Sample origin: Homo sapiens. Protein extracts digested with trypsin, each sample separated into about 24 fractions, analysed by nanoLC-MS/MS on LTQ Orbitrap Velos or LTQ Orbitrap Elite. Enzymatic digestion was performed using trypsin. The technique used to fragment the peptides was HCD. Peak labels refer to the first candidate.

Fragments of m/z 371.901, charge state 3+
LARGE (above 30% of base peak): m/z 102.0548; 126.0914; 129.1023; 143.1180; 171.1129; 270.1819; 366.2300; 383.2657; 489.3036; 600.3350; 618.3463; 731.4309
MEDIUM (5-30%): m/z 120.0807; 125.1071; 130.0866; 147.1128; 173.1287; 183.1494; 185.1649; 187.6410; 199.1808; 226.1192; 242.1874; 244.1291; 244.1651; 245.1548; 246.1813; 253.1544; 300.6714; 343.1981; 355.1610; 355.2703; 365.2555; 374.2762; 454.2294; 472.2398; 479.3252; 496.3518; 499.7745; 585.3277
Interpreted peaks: 147.1128: y1 +K; 246.1813: y2 +V; 374.2762: y3 +K; 187.6410: y3 2+; 489.3036: y4 +D; 245.1548: y4 2+; 618.3463: y5 +E; 731.4309: y6 +L; 171.1129: b1 +[Acetyl]-K; 270.1819: b2 +V; 383.2657: b3 +I; 496.3518: b4 +L; 129.1023: y1-H2O; 130.0866: y1-NH3; 600.3350: y5-H2O; 300.6714: y5-H2O 2+; 253.1544: b2-NH3; 365.2555: b3-H2O; 479.3252: b4-NH3; 143.1180: a1; 242.1874: a2; 355.2703: a3; 366.2300: precursor-NH3 3+; 244.1291: internal-DK; 343.1981: internal-DKV; 472.2398: internal-EDKV; 102.0548: imm. E
Peptide: [Acetyl]-KVILEDKVK 99%
PTMs: acetylation on the N-terminus
Share of listed intensity explained: 82%